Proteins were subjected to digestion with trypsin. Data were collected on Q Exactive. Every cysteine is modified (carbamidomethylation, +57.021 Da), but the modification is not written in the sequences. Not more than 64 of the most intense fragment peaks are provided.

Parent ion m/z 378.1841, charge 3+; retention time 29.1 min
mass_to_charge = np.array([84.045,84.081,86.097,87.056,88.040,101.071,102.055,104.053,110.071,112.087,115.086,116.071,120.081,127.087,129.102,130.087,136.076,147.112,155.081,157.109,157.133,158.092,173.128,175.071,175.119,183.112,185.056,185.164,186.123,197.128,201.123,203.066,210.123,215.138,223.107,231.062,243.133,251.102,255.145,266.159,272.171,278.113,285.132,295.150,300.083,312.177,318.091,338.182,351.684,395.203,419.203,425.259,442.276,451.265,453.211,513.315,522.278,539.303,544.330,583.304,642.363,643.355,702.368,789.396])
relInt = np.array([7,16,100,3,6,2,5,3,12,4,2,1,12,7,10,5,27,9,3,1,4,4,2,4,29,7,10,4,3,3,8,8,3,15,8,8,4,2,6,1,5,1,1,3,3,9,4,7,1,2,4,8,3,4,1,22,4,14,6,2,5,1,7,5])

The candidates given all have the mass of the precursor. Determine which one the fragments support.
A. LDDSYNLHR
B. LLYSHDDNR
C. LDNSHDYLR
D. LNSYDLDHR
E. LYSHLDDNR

LDDSYNLHR, labeled A.

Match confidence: 99%
Fragment annotation: 86.097 = imm(L/I), 87.056 = imm(N), 88.040 = imm(D), 110.071 = imm(H), 112.087 = imm(R-NH3), 136.076 = imm(Y), 157.109 = y1-H2O, 158.092 = y1-NH3, 175.071 = internal DS-CO, 175.119 = y1, 185.056 = internal DS-H2O, 201.123 = a2, 203.066 = internal DS, 223.107 = internal SY-CO, 231.062 = internal DD, 251.102 = internal SY, 278.113 = internal YN, 295.150 = y2-NH3, 300.083 = internal DDS-H2O, 312.177 = y2, 318.091 = internal DDS, 351.684 = y5++, 395.203 = y6++, 425.259 = y3, 522.278 = y4-NH3, 539.303 = y4, 702.368 = y5, 789.396 = y6